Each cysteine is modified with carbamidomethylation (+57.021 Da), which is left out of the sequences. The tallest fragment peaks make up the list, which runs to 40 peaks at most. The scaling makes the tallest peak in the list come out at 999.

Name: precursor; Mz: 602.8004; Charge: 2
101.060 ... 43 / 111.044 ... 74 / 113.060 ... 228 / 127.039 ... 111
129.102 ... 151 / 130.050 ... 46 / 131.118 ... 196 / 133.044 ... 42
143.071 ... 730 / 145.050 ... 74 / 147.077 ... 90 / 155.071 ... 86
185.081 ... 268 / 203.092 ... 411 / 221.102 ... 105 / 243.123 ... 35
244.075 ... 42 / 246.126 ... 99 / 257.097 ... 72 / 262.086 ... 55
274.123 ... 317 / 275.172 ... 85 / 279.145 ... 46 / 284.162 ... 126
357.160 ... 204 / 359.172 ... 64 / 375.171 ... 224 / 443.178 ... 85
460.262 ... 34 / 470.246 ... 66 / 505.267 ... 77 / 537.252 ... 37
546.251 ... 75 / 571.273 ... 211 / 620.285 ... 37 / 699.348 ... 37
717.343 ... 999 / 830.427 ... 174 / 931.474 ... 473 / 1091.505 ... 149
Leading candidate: ICTLPDTEKQ
Reliability: 0.99
Lower-ranked matches: -
Molecular formula: C50H85N13O19S
Calculated mass: 1203.5805 Da
Mass error: +4.7 ppm
Share of listed intensity explained: 56%
Protein match: Albumin (ALB, P02769)
Location: 536-545
Organism: Bos taurus
Precursor neutral mass: 1203.586 Da
Stretches of unproven order: T7-E8
Fragment annotation: 717.343 y6, 931.474 y8, 274.123 b2, 375.171 b3, 571.273 int. PDTEK, 357.160 b3-H2O, 830.427 y7, 1091.505 y9, 246.126 a2, 147.077 y1, 443.178 int. PDTE, 275.172 y2, 505.267 y4, 546.251 y9++, 470.246 b4-H2O, 359.172 y6++, 262.086 int. CT, 130.050 y1-NH3, 244.075 int. CT-H2O, 133.044 C(cam) immonium, 620.285 y5, 537.252 y9-H2O++

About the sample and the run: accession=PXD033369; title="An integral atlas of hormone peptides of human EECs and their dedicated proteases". The sample was sourced from Homo sapiens. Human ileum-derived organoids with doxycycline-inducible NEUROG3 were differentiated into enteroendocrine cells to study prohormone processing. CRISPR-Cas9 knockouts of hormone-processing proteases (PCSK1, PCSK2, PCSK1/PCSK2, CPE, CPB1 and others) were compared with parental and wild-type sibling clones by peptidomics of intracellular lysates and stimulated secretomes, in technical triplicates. The sample: genotype: wild type. The experiment did not involve protease digestion of the sample. Instrument: Orbitrap Exploris 480.